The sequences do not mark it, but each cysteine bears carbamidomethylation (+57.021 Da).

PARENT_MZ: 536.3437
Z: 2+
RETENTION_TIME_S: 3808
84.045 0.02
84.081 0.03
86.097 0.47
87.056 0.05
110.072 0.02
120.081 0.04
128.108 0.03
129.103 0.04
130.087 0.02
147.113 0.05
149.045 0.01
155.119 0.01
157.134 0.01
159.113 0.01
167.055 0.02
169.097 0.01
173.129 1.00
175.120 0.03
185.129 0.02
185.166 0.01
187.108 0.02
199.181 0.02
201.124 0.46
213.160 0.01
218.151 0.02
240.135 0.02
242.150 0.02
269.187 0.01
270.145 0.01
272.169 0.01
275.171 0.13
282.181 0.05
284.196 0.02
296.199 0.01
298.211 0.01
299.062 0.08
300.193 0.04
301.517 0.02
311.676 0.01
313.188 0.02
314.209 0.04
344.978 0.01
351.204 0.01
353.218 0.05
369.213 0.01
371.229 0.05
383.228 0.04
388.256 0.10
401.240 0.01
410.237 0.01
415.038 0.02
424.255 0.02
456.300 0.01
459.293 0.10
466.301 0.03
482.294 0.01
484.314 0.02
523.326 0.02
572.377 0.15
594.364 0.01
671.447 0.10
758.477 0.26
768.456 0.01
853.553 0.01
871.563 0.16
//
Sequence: SLLSVLALGAK
Estimated probability: 0.99
Monoisotopic mass: 1070.6699 Da; Error: +2.7 ppm; Explained intensity: 85%; Bonds covered: 9 of 10; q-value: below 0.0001; Residues the ladder does not order: S1-L2
Labelled peaks: K-NH3 immonium = 84.081 | L/I immonium = 86.097 | y1-H2O = 129.103 | y1-NH3 = 130.087 | y1 = 147.113 | int LA-CO = 157.134 | int SV-CO = 159.113 | int SV-H2O = 169.097 | a2 = 173.129 | int LA = 185.129 | int VL-CO = 185.166 | int SV = 187.108 | b2 = 201.124 | int VL = 213.160 | y2 = 218.151 | int ALG = 242.150 | y3 = 275.171 | int LSV-H2O = 282.181 | int VLA = 284.196 | b3-H2O = 296.199 | int LAL = 298.211 | int LSV = 300.193 | int ALGA = 313.188 | b3 = 314.209 | y4-NH3 = 371.229 | b4-H2O = 383.228 | y4 = 388.256 | b4 = 401.240 | y5 = 459.293 | b5-H2O = 482.294 | y10-NH3 2+ = 484.314 | y6 = 572.377 | y7 = 671.447 | y8 = 758.477 | y9-H2O = 853.553 | y9 = 871.563

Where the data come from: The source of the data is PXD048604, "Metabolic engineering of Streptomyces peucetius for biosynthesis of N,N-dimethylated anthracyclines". Organism of origin: Streptomyces peucetius subsp. caesius. The digestion used trypsin. Instrument = Q Exactive HF; fragmentation = HCD.